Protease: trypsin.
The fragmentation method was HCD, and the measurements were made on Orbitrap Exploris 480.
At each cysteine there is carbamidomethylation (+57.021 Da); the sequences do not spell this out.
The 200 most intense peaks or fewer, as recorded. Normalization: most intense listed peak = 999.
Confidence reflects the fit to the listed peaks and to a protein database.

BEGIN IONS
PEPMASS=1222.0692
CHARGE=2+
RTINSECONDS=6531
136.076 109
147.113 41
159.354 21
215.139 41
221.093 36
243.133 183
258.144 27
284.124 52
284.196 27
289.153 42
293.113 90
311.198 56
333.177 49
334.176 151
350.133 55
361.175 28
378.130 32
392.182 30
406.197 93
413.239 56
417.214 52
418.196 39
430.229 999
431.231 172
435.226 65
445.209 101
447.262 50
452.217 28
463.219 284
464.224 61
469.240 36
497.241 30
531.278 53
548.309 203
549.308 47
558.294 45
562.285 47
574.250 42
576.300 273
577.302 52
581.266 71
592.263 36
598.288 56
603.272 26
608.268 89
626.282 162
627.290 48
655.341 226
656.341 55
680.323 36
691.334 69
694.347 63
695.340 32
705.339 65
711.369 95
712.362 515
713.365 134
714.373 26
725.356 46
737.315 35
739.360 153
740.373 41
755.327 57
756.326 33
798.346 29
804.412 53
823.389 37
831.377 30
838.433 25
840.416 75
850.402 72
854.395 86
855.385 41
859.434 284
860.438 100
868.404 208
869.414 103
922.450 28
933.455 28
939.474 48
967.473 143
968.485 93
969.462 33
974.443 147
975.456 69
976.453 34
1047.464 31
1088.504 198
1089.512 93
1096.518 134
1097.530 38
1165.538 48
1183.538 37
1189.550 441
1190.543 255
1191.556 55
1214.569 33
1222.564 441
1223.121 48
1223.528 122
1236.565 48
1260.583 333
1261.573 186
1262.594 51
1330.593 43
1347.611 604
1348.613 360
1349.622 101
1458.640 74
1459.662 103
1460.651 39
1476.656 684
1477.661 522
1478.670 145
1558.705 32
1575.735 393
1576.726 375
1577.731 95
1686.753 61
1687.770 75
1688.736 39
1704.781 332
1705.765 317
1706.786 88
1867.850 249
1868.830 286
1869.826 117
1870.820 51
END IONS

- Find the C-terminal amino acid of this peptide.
  Lysine [K].

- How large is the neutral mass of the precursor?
  2442.124 Da; that is (m/z − 1.00728) times 2.

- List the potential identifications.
  LEYGLYEVESATNDFGPQPGEK (confidence 0.99)

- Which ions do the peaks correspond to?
  430.229 (y4) | 1476.656 (y14) | 1347.611 (y13) | 1477.661 (y14 isotope) | 712.362 (y7) | 1189.550 (y11) | 1575.735 (y15) | 1576.726 (y15 isotope) | 1348.613 (y13 isotope) | 1260.583 (y12) | 1704.781 (y16) | 1868.830 (b17-NH3) | 463.219 (b4) | 859.434 (y8) | 576.300 (b5) | 1190.543 (y11 isotope) | 1867.850 (y17) | 655.341 (y6) | 868.404 (b7) | 548.309 (a5) | 1088.504 (y10) | 243.133 (b2) | 431.231 (y4 isotope) | 739.360 (b6) | 334.176 (YGL internal) | 974.443 (y9) | 1478.670 (y14 2nd isotope) | 967.473 (b8) | 1096.518 (b9) | 713.365 (y7 isotope) | 1869.826 (b17-NH3 isotope) | 136.076 (immonium Y) | 1459.662 (y14-NH3) | 869.414 (b7 isotope) | 445.209 (b4-H2O) | 1349.622 (y13 2nd isotope) | 860.438 (y8 isotope) | 711.369 (a6) | 1577.731 (y15 2nd isotope) | 406.197 (b3) | 1089.512 (y10 isotope) | 293.113 (EY internal) | 840.416 (a7) | 1687.770 (y16-NH3) | 1458.640 (y14-H2O) | 850.402 (b7-H2O) | 435.226 (a4) | 694.347 (y7-H2O) | 464.224 (b4 isotope) | 1686.753 (y16-H2O) | 1191.556 (y11 2nd isotope) | 350.133 (EYG internal) | 656.341 (y6 isotope) | 577.302 (b5 isotope) | 284.124 (PGE internal) | 1870.820 (b17-NH3 2nd isotope) | 333.177 (y3) | 1236.565 (b11-H2O) | 1165.538 (y21++) | 549.308 (a5 isotope) | 558.294 (y5) | 1330.593 (y13-NH3) | 215.139 (a2) | 147.113 (y1) | 1097.530 (b9 isotope) | 1183.538 (b10) | 221.093 (YG internal) | 695.340 (y7-NH3) | 1558.705 (y15-NH3) | 497.241 (YGLY internal) | 392.182 (YEV internal) | 258.144 (y2-H2O) | 714.373 (y7 2nd isotope)

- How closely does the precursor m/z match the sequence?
  Against the calculated m/z of 1222.0686, the error is +0.5 ppm.

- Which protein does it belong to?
  Isoleucine--tRNA ligase (ileS, Q1MKW8, Rhizobium johnstonii), residues 278 to 299.

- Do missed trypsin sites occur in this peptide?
  Missed sites: 0.

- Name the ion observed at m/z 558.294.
  The ion at m/z 558.294 is y5, corresponding to the last 5 residues (QPGEK), charge 1+.